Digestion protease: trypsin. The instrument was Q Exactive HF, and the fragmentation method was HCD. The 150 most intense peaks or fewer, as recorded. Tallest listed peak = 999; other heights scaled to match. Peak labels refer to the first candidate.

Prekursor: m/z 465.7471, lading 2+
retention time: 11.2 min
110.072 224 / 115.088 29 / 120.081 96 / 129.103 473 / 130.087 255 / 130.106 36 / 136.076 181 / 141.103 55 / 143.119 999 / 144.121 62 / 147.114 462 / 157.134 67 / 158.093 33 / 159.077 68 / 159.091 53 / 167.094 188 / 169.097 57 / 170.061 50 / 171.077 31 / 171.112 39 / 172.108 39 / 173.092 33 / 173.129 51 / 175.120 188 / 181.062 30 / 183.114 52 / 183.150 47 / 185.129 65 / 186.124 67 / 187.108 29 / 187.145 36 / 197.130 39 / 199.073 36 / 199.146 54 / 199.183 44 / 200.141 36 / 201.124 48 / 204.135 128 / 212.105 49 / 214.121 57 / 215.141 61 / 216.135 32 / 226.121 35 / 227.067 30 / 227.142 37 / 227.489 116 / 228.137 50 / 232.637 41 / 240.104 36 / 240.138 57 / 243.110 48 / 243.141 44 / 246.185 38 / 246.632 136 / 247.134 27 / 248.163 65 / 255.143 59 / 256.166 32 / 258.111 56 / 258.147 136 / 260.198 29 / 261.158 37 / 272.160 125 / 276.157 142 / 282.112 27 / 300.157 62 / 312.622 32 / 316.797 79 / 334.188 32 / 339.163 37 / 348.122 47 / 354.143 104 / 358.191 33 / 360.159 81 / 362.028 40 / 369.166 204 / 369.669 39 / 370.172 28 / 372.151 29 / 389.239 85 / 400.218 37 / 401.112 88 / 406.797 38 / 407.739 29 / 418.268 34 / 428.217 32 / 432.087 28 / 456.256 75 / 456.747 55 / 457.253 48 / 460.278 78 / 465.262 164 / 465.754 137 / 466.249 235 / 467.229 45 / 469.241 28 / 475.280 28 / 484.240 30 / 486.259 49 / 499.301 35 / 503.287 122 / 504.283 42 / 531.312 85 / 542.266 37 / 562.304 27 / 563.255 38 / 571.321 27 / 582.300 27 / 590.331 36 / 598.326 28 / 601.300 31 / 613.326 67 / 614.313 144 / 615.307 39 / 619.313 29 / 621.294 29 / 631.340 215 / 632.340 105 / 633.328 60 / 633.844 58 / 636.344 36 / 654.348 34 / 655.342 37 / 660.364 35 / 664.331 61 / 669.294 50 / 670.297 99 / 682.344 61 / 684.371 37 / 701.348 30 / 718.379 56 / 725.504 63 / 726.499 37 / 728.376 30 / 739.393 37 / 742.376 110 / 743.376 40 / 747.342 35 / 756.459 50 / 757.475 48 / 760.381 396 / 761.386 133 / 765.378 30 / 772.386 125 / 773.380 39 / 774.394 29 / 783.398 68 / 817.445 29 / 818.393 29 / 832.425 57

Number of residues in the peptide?
7 residues in total.

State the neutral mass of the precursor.
929.480 Da, calculated as (m/z − 1.00728) × 2.

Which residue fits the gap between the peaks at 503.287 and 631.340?
Delta = 128.053; match: glutamine (Q) (residue mass 128.059).

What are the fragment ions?
147.114 -> y1 +K; 276.157 -> y2 +E; 389.239 -> y3 +L; 503.287 -> y4 +N; 631.340 -> y5 +Q; 760.381 -> y6 +E; 171.112 -> b1 +(+57.02)-I; 300.157 -> b2 +E; 428.217 -> b3 +Q; 542.266 -> b4 +N; 655.342 -> b5 +L; 129.103 -> y1-H2O; 130.087 -> y1-NH3; 258.147 -> y2-H2O; 486.259 -> y4-NH3; 243.141 -> y4-H2O++; 613.326 -> y5-H2O; 614.313 -> y5-NH3; 742.376 -> y6-H2O; 143.119 -> a1; 272.160 -> a2; 400.218 -> a3; 456.747 -> parent-H2O++; 354.143 -> int EQN-H2O; 372.151 -> int EQN; 130.106 -> y1-H2O 13C; 144.121 -> a1 13C; 457.253 -> parent-H2O++ 13C; 632.340 -> y5 13C; 743.376 -> y6-H2O 13C; 761.386 -> y6 13C

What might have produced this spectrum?
(+57.02)-IEQNLEK [0.85]

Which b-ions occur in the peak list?
b1, b2, b3, b4 and b5.

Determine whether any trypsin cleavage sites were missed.
Zero.